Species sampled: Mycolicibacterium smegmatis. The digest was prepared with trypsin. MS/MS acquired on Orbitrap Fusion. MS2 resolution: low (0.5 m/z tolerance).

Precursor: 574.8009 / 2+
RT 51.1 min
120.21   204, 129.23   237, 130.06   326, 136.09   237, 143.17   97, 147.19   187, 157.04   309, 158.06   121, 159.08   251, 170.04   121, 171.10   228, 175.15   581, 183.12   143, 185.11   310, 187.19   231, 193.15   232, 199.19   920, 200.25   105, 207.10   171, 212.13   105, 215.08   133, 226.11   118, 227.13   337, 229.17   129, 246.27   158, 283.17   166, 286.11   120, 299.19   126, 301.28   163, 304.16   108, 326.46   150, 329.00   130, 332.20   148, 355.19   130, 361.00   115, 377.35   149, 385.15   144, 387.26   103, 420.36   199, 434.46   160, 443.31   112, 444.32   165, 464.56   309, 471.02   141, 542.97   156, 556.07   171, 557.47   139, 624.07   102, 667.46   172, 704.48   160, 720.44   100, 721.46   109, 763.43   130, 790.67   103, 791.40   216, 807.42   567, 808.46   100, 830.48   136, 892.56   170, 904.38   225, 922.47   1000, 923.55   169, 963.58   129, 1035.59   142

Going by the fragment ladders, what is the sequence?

A neutral mass of 1147.587 Da follows from the precursor at m/z 574.8009 with charge 2+.

y ladder, starting at 19.018 for water plus a proton, read from the C-terminus:
y1 175.15: +156.13 = R
y2 304.16: +129.01 = E
y(n) 720.44: +416.28 = an unassigned stretch
y(n) 807.42: +86.98 = S
y(n) 922.47: +115.05 = D
y(n) 1035.59: +113.12 = L/I
Remaining mass between the last y ion and MH+: 113.00 = L/I

So far the sequence reads LLDS<416.28>ER, with masses in place of the unread parts. Mass does not tell L from I, so L stands for either.

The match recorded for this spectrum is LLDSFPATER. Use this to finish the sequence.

Gap 416.28 -> FPAT (416.206)
Its calculated mass is 1147.587 Da, and the precursor gives 1147.587.

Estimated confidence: 99%
Matched peaks: 120.21 (immonium F), 157.04 (y1-H2O), 175.15 (y1), 199.19 (a2), 227.13 (b2), 304.16 (y2), 361.00 (y6++), 387.26 (y3-H2O), 720.44 (y6), 807.42 (y7), 808.46 (y7 isotope), 922.47 (y8), 923.55 (y8 isotope), 1035.59 (y9)